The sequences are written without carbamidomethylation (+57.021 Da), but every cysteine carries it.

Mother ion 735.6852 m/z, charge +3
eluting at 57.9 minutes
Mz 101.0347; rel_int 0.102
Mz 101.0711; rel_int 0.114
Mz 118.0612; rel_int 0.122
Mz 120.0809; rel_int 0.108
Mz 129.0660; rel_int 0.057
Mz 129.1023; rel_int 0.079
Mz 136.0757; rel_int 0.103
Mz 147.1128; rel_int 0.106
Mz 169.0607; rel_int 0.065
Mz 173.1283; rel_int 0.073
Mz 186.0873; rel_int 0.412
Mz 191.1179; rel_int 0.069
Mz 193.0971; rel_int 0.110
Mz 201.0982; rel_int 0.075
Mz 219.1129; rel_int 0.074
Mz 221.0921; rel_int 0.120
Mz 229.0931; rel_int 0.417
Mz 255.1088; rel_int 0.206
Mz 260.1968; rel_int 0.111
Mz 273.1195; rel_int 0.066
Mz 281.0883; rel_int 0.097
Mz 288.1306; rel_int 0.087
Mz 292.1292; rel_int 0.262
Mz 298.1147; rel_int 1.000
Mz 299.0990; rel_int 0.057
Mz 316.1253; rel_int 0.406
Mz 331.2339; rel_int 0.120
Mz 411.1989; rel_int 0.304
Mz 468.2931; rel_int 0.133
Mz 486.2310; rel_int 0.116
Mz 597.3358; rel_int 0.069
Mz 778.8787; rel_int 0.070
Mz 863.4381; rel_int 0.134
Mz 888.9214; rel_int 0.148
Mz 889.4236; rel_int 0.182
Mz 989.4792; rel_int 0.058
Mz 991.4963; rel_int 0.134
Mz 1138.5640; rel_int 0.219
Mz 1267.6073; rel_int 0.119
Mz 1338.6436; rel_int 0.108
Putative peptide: [+43.0058]-GQSLGYAFAEFQEHEHALK (99%)
Modifications: carbamylation on the N-terminus
Share of listed intensity explained: 82%
Protein match: RNA-binding protein 28 (RBM28, Q9NW13)
Taxon: Homo sapiens
Measured neutral mass: 2204.034 Da
Annotated peaks:
147.1128,y1
260.1968,y2
331.2339,y3
468.2931,y4
597.3358,y5
863.4381,y7
991.4963,y8
1138.5640,y9
1267.6073,y10
1338.6436,y11
778.8787,y13(2+)
888.9214,y15(2+)
101.0347,b1
229.0931,b2
316.1253,b3
486.2310,b5
129.1023,y1-H2O
298.1147,b3-H2O
299.0990,b3-NH3
411.1989,b4-H2O
201.0982,a2
288.1306,a3
191.1179,internal-AF-CO
193.0971,internal-GY-CO
219.1129,internal-AF
221.0921,internal-GY
292.1292,internal-GYA
101.0711,immonium Q
120.0809,immonium F
136.0757,immonium Y
889.4236,y15(2+)+i

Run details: The sample was prepared from Homo sapiens. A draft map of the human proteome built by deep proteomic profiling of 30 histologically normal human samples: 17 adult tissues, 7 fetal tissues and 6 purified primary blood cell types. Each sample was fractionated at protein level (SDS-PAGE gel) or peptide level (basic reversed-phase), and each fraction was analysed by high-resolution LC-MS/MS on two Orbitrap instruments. Conditions of this sample: clinical group: histologically normal; time: adult; material: CD4+ T cells; extract: basic reversed-phase peptide fractionation; method: basic reversed-phase fractionation, LTQ Orbitrap Velos; fraction: 07. The protein sample was treated with trypsin for digestion. Peptides were fragmented with HCD.